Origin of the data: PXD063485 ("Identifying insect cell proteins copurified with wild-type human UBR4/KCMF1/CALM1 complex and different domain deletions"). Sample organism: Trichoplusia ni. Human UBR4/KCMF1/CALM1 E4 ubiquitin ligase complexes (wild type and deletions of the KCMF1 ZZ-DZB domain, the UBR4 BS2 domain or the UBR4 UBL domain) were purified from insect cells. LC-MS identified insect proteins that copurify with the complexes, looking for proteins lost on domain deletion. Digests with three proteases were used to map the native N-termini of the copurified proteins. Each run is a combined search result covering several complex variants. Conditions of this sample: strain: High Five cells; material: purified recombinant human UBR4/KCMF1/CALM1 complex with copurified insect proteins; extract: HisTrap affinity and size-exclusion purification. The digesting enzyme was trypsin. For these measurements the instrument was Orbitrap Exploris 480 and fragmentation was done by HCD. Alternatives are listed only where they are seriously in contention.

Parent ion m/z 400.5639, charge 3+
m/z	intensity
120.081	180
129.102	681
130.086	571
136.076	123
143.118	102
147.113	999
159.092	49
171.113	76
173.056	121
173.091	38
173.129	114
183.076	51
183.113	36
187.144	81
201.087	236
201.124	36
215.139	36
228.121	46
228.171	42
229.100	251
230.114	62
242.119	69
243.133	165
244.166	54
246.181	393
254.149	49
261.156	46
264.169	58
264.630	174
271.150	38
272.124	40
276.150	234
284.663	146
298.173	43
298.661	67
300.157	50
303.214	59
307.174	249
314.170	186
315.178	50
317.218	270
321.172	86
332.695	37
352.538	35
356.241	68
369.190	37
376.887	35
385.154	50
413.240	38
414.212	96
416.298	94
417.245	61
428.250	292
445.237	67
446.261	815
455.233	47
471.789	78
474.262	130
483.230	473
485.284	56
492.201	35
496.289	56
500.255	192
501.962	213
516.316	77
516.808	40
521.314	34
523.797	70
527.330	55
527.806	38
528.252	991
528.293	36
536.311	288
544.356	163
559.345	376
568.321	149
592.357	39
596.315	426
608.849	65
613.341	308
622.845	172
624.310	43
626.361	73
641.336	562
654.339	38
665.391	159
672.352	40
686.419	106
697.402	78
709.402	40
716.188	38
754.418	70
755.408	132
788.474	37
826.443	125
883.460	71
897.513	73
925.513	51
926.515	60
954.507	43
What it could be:
  [Carbamidomethyl]-AERNILEAVK	fairly confident
Mods: carbamidomethylation on the N-terminus; Mass error: +2.4 ppm; Explained intensity: 58%; Cleavages seen: 9 of 9; Measured neutral mass: 1198.670 Da
Annotation: 147.113 [y1]; 246.181 [y2]; 317.218 [y3]; 446.261 [y4]; 559.345 [y5]; 471.789 [y8++]; 536.311 [y9++]; 414.212 [b3]; 528.252 [b4]; 264.630 [b4++]; 641.336 [b5]; 321.172 [b5++]; 754.418 [b6]; 883.460 [b7]; 954.507 [b8]; 129.102 [y1-H2O]; 130.086 [y1-NH3]; 228.171 [y2-H2O]; 428.250 [y4-H2O]; 624.310 [b5-NH3]; 230.114 [a2]; 500.255 [a4]; 613.341 [a5]; 143.118 [int AV-CO]; 171.113 [int AV]; 173.091 [int EA-CO]; 183.076 [int EA-H2O]; 201.087 [int EA]; 215.139 [int LE-CO]; 243.133 [int LE]; 271.150 [int RN]; 300.157 [int EAV]; 314.170 [int LEA]; 413.240 [int LEAV]